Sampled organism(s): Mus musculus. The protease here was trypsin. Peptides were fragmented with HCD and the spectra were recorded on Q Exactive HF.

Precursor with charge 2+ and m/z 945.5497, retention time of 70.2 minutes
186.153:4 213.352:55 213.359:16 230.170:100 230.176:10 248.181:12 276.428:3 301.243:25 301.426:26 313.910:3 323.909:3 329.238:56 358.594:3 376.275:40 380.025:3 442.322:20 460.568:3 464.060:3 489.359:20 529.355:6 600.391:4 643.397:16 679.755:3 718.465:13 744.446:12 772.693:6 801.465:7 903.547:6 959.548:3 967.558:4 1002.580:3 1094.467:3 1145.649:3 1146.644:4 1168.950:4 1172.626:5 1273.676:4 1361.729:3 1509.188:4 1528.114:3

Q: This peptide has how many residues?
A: 13 residues in total.

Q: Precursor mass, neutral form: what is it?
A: 1889.085 Da; that is (m/z − 1.00728) times 2.

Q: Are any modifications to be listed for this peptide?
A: Yes. Mods: a TMT 6/10/11-plex tag on the N-terminus and a TMT 6/10/11-plex tag on K13.

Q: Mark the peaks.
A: y1 at 376.275, y2 at 489.359, y4 at 718.465, y6 at 903.547, y8 at 1146.644, y10 at 1361.729, b1 at 329.238, b2 at 442.322, b3 at 529.355, b4 at 643.397, b5 at 744.446, b6 at 801.465, b9 at 1172.626, b10 at 1273.676, y3-NH3 at 600.391, a1 at 301.243, cleaved tag at 230.170

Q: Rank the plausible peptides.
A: (+229.16)-VLSNTGWGQTQIK(+229.16) - secure

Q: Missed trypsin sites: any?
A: No missed cleavages.